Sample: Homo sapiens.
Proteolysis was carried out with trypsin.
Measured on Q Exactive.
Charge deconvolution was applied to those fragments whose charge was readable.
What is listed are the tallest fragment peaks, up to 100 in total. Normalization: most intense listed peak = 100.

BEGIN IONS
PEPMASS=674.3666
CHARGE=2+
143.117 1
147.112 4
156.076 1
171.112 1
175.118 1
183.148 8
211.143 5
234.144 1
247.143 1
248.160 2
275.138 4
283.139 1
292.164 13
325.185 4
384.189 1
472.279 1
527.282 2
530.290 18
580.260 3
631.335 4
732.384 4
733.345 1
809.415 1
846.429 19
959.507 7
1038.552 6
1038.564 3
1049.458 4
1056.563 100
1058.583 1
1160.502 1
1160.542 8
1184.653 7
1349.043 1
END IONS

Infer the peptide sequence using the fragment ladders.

With a charge of 2+, the precursor at m/z 674.3666 amounts to 1346.719 Da as a neutral molecule.

With water plus a proton (19.018) as the starting point, the y ladder from the C-terminus reads:
y1 147.112: +128.094 = K
y2 248.160: +101.048 = T
y ion 530.290: +282.130 = an unread stretch
y ion 631.335: +101.045 = T
y ion 732.384: +101.049 = T
y ion 846.429: +114.045 = N
y ion 959.507: +113.078 = L/I
y ion 1056.563: +97.056 = P
y ion 1184.653: +128.090 = K
Between the last y ion and the whole peptide (MH+): 163.07 = Y

What the steps support is YKPLNTT(282.130 Da)TK; they leave the rest open. Each L may be isoleucine.

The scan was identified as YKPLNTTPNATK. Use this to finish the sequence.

282.130 = PNA (calculated 282.133)
Peptide mass: 1346.719 Da (calculated).

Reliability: high, 99%
Labelled peaks:
147.112,y1 +K
248.160,y2 +T
530.290,y5 +PNA
631.335,y6 +T
732.384,y7 +T
846.429,y8 +N
959.507,y9 +L
1056.563,y10 +P
1184.653,y11 +K
292.164,b2 +YK
1038.552,y10-H2O
275.138,b2-NH3
183.148,int(PL-CO)
211.143,int(PL)
283.139,int(PNA)
325.185,int(PLN)
384.189,int(TPNA)
527.282,int(PLNTT)